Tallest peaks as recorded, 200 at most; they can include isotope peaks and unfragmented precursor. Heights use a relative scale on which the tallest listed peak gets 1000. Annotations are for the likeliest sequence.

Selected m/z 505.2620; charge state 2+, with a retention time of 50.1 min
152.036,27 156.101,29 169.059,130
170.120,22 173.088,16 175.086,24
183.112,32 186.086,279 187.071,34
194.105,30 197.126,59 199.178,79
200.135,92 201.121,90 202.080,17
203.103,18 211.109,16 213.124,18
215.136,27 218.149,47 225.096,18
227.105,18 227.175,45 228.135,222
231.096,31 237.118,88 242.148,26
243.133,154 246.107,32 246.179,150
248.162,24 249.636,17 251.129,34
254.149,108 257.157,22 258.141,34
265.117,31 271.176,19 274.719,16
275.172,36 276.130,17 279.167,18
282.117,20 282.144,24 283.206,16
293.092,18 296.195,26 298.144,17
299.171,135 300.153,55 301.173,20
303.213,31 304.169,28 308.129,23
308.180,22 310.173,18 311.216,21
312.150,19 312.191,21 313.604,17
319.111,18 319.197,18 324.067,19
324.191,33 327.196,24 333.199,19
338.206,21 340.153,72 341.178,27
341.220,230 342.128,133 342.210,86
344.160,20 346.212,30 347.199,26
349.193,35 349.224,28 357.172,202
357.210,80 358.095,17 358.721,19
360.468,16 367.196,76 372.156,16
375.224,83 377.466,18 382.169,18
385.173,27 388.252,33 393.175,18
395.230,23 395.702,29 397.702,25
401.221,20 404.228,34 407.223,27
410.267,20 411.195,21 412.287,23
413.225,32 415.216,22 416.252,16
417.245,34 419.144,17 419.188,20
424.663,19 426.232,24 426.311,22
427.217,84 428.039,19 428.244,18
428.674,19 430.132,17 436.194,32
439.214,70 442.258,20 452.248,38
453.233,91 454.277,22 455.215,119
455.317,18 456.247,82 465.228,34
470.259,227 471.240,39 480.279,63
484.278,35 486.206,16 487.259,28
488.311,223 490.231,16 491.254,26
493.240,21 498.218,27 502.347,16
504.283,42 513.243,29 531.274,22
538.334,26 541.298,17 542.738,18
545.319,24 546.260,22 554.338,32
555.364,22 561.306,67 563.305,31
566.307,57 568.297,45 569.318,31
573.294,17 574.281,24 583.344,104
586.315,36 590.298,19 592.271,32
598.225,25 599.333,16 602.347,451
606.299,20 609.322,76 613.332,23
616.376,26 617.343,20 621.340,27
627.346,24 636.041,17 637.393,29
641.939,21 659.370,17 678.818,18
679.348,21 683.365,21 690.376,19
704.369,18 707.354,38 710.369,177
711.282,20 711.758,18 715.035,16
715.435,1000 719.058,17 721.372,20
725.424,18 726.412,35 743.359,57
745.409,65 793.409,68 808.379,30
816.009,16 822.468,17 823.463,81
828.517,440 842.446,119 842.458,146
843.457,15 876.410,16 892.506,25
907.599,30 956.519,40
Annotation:
710.369: y6
169.059: b2-H2O
823.463: y7
609.322: y5
367.196: y3
480.279: y4
300.153: b3
187.071: b2
282.144: b3-H2O
310.173: y2
Top hit: DALTELGYK (0.70)
Measured neutral mass: 1008.509 Da

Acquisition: Sample species: Rattus norvegicus. Sample details: strain: Sprague-Dawley; material: liver tissue. Proteins were cut into peptides with trypsin. Measurements were performed with impact II as the instrument.